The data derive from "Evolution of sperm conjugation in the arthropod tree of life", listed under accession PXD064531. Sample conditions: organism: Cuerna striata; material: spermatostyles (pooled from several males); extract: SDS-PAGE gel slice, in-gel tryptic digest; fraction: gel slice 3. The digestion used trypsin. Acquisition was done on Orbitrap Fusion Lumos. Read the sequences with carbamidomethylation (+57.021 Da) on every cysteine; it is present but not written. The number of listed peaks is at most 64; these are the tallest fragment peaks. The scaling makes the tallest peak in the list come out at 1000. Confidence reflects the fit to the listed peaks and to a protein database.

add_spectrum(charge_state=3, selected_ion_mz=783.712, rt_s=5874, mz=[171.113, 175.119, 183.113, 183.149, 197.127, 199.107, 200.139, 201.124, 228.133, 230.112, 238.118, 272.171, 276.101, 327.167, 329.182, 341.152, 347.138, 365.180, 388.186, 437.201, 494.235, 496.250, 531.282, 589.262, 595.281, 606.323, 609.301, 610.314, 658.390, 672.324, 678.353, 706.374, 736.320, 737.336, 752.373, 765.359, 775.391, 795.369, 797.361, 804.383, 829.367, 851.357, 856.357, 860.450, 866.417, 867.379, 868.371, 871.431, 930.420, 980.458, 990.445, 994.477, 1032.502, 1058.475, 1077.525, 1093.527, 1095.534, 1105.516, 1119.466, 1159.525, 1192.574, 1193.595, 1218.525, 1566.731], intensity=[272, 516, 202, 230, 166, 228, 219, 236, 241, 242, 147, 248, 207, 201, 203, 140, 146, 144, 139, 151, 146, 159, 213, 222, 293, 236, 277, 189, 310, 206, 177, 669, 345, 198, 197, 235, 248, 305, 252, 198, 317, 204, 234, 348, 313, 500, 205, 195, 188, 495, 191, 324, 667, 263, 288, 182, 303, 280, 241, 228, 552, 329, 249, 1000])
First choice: LAM[+15.9949]QEFMILPTGATSFTEAM[+15.9949]K
ID confidence: 98%
Not ruled out: none in contention
Modified residues: oxidation on M3 and oxidation on M20; Molecular formula: C103H165N23O33S3; Calculated monoisotopic mass: 2348.1102 Da; Matched intensity: 26%; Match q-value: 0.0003
Fragment assignments: {"y3": 365.180, "y4": 494.235, "y5": 595.281, "y7": 829.367, "y8": 930.420, "y10": 1058.475, "y11": 1159.525, "b5": 589.262, "b6": 736.320, "b7": 867.379, "b8": 980.458, "b9": 1093.527, "y8-CH4SO": 866.417, "y10-CH4SO": 994.477, "y12-CH4SO": 1192.574}